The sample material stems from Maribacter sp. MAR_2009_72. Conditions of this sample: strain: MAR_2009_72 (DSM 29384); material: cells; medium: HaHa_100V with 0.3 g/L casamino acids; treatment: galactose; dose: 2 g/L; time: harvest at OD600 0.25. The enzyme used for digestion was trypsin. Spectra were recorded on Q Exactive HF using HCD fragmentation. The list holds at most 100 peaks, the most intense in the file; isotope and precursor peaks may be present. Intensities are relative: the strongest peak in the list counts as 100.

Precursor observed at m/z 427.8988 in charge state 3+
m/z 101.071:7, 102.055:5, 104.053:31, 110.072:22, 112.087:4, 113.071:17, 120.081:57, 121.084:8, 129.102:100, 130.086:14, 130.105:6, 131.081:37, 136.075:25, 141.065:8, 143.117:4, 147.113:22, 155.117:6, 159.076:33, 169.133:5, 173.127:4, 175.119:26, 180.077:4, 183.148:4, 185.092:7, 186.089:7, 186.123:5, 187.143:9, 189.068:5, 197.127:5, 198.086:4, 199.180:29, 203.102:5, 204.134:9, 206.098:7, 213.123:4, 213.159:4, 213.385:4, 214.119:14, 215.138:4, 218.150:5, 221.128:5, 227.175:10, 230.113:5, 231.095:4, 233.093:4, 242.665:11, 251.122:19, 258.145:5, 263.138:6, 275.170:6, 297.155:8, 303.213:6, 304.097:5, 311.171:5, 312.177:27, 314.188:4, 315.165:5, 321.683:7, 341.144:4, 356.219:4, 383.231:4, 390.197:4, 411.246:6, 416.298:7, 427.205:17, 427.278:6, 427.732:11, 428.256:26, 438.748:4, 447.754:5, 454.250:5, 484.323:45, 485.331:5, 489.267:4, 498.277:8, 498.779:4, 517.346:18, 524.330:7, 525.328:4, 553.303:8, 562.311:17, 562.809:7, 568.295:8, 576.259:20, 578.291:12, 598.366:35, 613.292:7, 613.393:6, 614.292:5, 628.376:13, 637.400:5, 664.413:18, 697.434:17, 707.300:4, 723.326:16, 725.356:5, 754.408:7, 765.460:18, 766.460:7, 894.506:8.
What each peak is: E immonium = 102.06; R-17 immonium = 112.09; F immonium = 120.08; F immonium M+1 = 121.08; y1-18 = 129.10; y1-17 = 130.09; y1-18 M+1 = 130.11; a2 = 131.08; b2-18 = 141.07; y1 = 147.11; b2 = 159.08; b3-18 = 198.09; int(TGA) = 230.11; y2 = 303.21; y6^2 = 383.23; y3 = 416.30; y7-18^2 = 438.75; y7^2 = 447.75; y8^2 = 498.28; y8^2 M+1 = 498.78; y4 = 517.35; y10-18^2 = 553.30; y10^2 = 562.31; y10^2 M+1 = 562.81; b11^2 = 568.30; y5 = 664.41; y6 = 765.46; y6 M+1 = 766.46; y7 = 894.51
Candidate: GTGATETFTIRK
Probability correct: 99%
Mods: none
Calculated mass: 1280.6725 Da
Backbone bonds with an ion: 9 of 11
Protein: Large ribosomal subunit protein bL19 (rplS, A0A223V973)
Position in protein: 53-64